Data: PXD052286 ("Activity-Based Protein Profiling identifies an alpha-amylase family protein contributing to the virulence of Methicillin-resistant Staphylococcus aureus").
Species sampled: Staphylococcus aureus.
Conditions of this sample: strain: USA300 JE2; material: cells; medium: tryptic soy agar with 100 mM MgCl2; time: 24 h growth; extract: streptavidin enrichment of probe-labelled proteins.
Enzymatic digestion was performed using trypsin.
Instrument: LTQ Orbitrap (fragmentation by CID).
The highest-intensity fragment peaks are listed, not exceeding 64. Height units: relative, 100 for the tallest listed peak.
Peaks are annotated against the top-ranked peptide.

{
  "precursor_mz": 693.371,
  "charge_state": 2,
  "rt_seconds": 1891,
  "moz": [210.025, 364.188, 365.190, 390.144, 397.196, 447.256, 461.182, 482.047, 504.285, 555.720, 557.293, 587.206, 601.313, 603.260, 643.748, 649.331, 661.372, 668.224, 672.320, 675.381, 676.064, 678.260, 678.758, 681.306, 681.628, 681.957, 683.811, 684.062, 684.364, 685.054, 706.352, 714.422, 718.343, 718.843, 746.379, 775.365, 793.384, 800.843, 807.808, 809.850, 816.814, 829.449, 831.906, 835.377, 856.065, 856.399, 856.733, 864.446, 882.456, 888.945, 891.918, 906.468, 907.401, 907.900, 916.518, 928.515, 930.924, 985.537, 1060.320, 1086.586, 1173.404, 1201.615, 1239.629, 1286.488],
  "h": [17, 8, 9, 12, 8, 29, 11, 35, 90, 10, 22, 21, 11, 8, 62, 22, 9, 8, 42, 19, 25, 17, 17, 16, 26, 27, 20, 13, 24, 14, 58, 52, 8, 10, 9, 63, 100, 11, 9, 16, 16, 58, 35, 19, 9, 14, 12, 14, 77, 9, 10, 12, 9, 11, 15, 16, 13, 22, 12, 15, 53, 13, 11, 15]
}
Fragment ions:
  504.285 y4
  714.422 y6
  829.449 y7
  928.515 y8
  985.537 y9
  1086.586 y10
  1201.615 y11
  601.313 y11(2+)
  557.293 b6
  672.320 b7
  882.456 b9
  1239.629 b12
  864.446 b9-H2O
  661.372 p-CH4SO(2+)
  684.364 p-H2O(2+)
Proposed peptide: IADTGVDPLPLM(+15.99)K
Confidence: 99%
PTMs: oxidation on M12; Molecular formula: C61H104N14O20S; Backbone bonds with an ion: 8 of 12; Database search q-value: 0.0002; Measured neutral mass: 1384.727 Da; Order not fixed by the main ion series: I1-A2, P8-L9, P10-M12